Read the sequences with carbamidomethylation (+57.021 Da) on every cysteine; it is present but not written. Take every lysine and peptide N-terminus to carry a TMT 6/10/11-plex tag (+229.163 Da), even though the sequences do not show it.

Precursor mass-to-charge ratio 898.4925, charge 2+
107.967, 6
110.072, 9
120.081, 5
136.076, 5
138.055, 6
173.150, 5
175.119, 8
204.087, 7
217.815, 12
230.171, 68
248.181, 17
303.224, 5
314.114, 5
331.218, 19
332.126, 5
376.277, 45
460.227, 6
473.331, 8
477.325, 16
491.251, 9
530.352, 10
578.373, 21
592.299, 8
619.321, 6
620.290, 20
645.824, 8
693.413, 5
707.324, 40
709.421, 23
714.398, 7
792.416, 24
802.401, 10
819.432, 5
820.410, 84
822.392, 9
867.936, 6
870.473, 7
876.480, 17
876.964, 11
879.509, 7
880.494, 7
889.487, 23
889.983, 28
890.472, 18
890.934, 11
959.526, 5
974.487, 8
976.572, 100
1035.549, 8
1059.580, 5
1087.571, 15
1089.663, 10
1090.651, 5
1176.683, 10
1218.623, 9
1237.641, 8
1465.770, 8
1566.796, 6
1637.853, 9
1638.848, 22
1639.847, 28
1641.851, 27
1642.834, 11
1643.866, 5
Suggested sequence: TCESLPGIMTTK
Match confidence: 99%
Lower-ranked matches: none
Formula: C71[13C]8H136N16[15N]2O24S2; Precursor error: +4.4 ppm; Backbone bonds with an ion: 11 of 11; Source protein: Plasmalemma vesicle-associated protein (Plvap, Q9WV78); Neutral mass: 1794.970 Da; Order taken from the database: none
Fragment assignments: 230.171 [intact tag]; 303.224 [a1]; 331.218 [b1]; 376.277 [y1]; 477.325 [y2]; 491.251 [b2]; 578.373 [y3]; 592.299 [a3]; 620.290 [b3]; 707.324 [b4]; 709.421 [y4]; 792.416 [a5]; 802.401 [b5-H2O]; 820.410 [b5]; 879.509 [y6]; 889.487 [p-H2O 2+]; 889.983 [p-NH3 2+]; 974.487 [b7]; 976.572 [y7]; 1059.580 [a8]; 1087.571 [b8]; 1089.663 [y8]; 1176.683 [y9]; 1218.623 [b9]; 1465.770 [y11]

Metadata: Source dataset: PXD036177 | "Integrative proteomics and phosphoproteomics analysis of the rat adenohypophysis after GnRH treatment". The analysed material came from Rattus norvegicus. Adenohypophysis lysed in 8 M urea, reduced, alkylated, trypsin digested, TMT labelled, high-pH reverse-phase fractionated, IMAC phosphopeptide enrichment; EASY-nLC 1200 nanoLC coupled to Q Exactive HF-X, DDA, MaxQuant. Recorded for this sample: material: adenohypophysis; multiplexed conditions: negative control and GnRH (gonadorelin) treated. Protein digestion was performed with trypsin. MS2 fragmentation method: HCD.